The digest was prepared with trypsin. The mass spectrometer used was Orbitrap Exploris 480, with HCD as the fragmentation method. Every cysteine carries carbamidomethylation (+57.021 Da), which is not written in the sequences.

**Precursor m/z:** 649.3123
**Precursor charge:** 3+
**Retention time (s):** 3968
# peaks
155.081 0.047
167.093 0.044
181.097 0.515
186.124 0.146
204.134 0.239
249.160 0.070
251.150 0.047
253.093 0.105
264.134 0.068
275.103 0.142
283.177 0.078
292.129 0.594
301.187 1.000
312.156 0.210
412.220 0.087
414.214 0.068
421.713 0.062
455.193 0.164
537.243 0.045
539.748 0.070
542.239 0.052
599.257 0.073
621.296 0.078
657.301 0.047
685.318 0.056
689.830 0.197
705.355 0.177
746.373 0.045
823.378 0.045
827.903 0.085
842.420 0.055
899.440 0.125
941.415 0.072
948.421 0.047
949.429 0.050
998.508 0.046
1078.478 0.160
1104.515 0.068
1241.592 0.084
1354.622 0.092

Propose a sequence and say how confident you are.
YQYIHDQVGHGAFEPGK (very high)

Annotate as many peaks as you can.
int(PG) (155.081), y2-18 (186.124), y2 (204.134), int(IH) (251.150), int(HD) (253.093), a2 (264.134), b2-17 (275.103), y3-18 (283.177), b2 (292.129), y3 (301.187), y4-18 (412.220), int(YIH) (414.214), y8(2+) (421.713), b3 (455.193), b10(2+) (621.296), b12(2+) (685.318), y13(2+) (689.830), y7 (705.355), y14(2+) (746.373), b14(2+) (823.378), y15(2+) (827.903), y8 (842.420), y9 (899.440), b7 (948.421), b7 13C (949.429), y10 (998.508), b9 (1104.515)

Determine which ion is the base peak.
m/z 301.187 is identified as y3, representing the last 3 residues (PGK), charge 1+.

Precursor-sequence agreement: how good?
The deviation from the calculated m/z of 649.3112 is +1.6 ppm.

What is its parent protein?
Egg-specific protein (693022, Q17219), residues 378 to 394.

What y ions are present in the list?
y2, y3, y7, y8, y9, y10, y13, y14 and y15.